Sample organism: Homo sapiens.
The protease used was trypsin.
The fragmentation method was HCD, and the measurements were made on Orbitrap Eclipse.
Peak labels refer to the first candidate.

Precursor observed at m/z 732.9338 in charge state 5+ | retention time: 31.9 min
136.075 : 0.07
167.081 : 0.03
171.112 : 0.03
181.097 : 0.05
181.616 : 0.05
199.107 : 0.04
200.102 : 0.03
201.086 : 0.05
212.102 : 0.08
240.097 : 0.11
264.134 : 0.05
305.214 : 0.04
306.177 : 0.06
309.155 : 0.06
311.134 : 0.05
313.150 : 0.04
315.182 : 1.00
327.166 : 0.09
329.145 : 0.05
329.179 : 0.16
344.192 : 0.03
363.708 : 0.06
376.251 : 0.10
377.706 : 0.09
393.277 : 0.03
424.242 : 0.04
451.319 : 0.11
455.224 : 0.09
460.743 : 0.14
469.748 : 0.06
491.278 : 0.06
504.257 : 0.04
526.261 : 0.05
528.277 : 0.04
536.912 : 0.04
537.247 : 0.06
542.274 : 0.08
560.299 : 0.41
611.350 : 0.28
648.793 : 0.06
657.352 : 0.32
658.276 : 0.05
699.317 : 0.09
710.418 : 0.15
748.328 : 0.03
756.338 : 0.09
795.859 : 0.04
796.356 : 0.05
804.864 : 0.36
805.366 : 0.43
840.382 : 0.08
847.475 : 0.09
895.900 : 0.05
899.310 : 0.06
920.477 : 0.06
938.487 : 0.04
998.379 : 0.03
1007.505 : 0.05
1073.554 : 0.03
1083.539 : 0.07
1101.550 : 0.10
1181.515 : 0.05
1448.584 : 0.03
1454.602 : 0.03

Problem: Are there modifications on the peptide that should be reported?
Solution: Yes: a TMTpro tag on the N-terminus, phosphorylation on S3, carbamidomethylation on C20, carbamidomethylation on C22, carbamidomethylation on C25 and a TMTpro tag on K26.

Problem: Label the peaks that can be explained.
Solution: y1 = 451.32; y2 = 611.35; y2++ = 306.18; y3 = 710.42; y4 = 847.48; y4++ = 424.24; y5 = 1007.51; y5++ = 504.26; y7++ = 648.79; y8++ = 699.32; y9++ = 756.34; y10++ = 804.86; y10+++ = 536.91; y11++ = 840.38; b1 = 376.25; b2 = 491.28; b3 = 658.28; y10-H2O++ = 795.86; y10-NH3++ = 796.36; y12-NH3++ = 895.90; b3-H3PO4 = 560.30; b4-H3PO4 = 657.35; b7-H3PO4 = 938.49; b8-H3PO4 = 1101.55; b8-H2O = 1181.52; int(PT-CO) = 171.11; int(PT-H2O) = 181.10; int(PT) = 199.11; int(QA) = 200.10; int(AE) = 201.09; int(PN) = 212.10; int(PTQ-H2O) = 309.16; int(QAE-H2O) = 311.13; int(PNT) = 313.15; int(PTQ) = 327.17; int(QAE) = 329.15; int(PTQQ) = 455.22; int(PTQQA) = 526.26; imm(Y) = 136.08; cleaved tag = 305.21; y10+++ M+1 = 537.25; y10++ M+1 = 805.37

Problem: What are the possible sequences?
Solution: [TMTpro]-ADS[Phospho]PPPSYPTQQAEQAPNTC[Carbamidomethyl]EC[Carbamidomethyl]HVC[Carbamidomethyl]K[TMTpro] - firm